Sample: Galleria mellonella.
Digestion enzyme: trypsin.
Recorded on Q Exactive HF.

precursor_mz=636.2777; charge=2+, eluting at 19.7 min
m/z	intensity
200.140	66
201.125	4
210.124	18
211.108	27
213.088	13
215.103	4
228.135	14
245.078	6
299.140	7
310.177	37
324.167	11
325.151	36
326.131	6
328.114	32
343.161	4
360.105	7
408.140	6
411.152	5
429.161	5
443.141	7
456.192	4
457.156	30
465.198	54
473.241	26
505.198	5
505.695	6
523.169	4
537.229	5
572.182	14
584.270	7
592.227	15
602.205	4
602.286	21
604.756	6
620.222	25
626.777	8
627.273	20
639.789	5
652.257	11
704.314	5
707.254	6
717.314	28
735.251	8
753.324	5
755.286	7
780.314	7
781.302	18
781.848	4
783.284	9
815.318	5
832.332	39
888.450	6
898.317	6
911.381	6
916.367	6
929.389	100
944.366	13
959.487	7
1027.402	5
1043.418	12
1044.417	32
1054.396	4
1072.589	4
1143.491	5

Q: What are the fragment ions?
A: 310.177: y2 +YK, 473.241: y3 +Y, 602.286: y4 +E, 717.314: y5 +D, 832.332: y6 +D, 929.389: y7 +P, 465.198: y7 2+, 1044.417: y8 +D, 1143.491: y9 +V, 228.135: b2 +QV, 343.161: b3 +D, 584.270: y4-H2O, 815.318: y6-NH3, 911.381: y7-H2O, 456.192: y7-H2O 2+, 1027.402: y8-NH3, 210.124: b2-H2O, 211.108: b2-NH3, 325.151: b3-H2O, 326.131: b3-NH3, 537.229: b5-H2O, 652.257: b6-H2O, 781.302: b7-H2O, 944.366: b8-H2O, 200.140: a2, 627.273: precursor-H2O 2+, 213.088: DP internal, 215.103: VD internal, 245.078: DE internal, 328.114: DPD internal, 360.105: DDE internal, 408.140: DEY internal, 443.141: DPDD internal, 457.156: PDDE internal, 523.169: DDEY internal, 620.222: PDDEY internal, 783.284: PDDEYY internal

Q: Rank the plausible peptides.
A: QVDPDDEYYK
Confidence in the match: near certain, 99%

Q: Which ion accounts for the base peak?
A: For m/z 929.389, the assignment is y7: the last 7 residues (PDDEYYK), charge 1+.

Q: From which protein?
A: Arylphorin-like (LOC113516215, A0ABM3N0F0), residues 50 to 59 (shared; other genes: 1).

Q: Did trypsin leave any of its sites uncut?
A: None.